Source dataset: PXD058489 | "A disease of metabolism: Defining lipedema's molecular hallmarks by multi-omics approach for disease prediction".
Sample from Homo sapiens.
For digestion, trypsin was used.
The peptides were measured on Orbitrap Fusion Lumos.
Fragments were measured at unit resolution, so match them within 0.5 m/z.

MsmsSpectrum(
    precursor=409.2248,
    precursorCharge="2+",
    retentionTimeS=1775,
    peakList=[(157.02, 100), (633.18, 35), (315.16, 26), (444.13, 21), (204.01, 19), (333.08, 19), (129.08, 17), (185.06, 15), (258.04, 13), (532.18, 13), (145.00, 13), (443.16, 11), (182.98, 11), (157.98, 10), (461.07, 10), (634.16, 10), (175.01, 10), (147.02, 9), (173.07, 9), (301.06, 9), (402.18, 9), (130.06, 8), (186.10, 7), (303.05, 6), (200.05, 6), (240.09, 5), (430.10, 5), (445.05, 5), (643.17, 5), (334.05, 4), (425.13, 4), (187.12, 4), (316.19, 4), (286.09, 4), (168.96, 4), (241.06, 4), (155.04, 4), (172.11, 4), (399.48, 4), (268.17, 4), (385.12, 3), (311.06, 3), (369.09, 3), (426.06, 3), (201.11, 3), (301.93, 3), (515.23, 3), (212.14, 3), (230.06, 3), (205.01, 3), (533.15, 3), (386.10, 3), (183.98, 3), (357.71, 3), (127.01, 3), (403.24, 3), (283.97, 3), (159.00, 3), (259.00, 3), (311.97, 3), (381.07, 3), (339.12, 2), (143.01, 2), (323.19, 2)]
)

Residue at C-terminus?
K, lysine.

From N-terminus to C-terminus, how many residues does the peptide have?
8 residues long.

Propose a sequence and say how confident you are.
#1 AITAQEGK (confidence 99%)

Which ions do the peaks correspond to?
{"129.08": "y1-H2O+", "147.02": "y1+", "157.02": "a2+", "185.06": "b2+", "204.01": "y2+", "258.04": "a3+", "268.17": "b3-H2O+", "286.09": "b3+", "315.16": "y3-H2O+", "333.08": "y3+", "339.12": "b4-H2O+", "443.16": "y4-H2O+", "444.13": "y4-NH3+", "445.05": "y4-NH3+ M+1", "461.07": "y4+", "532.18": "y5+", "533.15": "y5+ M+1", "633.18": "y6+", "634.16": "y6+ M+1"}

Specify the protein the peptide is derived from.
Spectrin alpha chain, erythrocytic 1 (SPTA1, P02549), residues 1442 to 1449.

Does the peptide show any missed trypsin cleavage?
No, none.

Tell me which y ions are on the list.
y1, y2, y3, y4, y5 and y6.